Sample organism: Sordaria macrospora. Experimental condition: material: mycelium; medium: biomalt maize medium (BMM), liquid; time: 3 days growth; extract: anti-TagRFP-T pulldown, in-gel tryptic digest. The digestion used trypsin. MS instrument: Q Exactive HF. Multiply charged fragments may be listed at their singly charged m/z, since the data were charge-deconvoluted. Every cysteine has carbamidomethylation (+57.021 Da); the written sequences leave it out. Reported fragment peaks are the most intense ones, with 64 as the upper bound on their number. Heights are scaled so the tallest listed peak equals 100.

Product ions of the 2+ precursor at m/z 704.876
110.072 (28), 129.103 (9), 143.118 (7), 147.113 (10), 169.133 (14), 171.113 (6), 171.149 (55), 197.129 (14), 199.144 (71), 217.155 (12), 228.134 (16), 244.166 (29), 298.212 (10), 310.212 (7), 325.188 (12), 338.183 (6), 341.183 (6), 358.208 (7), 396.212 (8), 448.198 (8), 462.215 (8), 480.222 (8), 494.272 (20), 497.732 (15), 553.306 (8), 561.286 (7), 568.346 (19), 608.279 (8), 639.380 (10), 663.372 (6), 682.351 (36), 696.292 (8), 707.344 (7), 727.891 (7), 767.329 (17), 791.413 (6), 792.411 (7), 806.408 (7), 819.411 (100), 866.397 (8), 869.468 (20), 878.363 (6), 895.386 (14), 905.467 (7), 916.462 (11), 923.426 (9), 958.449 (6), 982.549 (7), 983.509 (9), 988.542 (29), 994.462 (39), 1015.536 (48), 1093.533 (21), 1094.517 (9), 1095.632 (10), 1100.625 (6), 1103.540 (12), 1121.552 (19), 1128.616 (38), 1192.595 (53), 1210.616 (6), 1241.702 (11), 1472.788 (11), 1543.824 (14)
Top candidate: VVVQADGHVSEAVV
Confidence: likely
Also possible: none in contention
Observed mass: 1407.737 Da
Peak identities:
110.072 28 imm. H
129.103 9 ?
143.118 7 ?
147.113 10 ?
169.133 14 ?
171.113 6 ?
171.149 55 a2
197.129 14 ?
199.144 71 b2
217.155 12 y2
228.134 16 ?
244.166 29 ?
298.212 10 b3
310.212 7 ?
325.188 12 ?
338.183 6 ?
341.183 6 ?
358.208 7 ?
396.212 8 ?
448.198 8 ?
462.215 8 ?
480.222 8 ?
494.272 20 ?
497.732 15 ?
553.306 8 ?
561.286 7 b11 2+
568.346 19 ?
608.279 8 ?
639.380 10 ?
663.372 6 ?
682.351 36 ?
696.292 8 ?
707.344 7 ?
727.891 7 ?
767.329 17 ?
791.413 6 ?
792.411 7 ?
806.408 7 b8
819.411 100 ?
866.397 8 ?
869.468 20 ?
878.363 6 ?
895.386 14 ?
905.467 7 b9
916.462 11 ?
923.426 9 ?
958.449 6 ?
982.549 7 ?
983.509 9 ?
988.542 29 ?
994.462 39 ?
1015.536 48 ?
1093.533 21 y11-H2O
1094.517 9 y11-NH3
1095.632 10 ?
1100.625 6 ?
1103.540 12 b11-H2O
1121.552 19 b11
1128.616 38 ?
1192.595 53 b12
1210.616 6 y12
1241.702 11 ?
1472.788 11 ?
1543.824 14 ?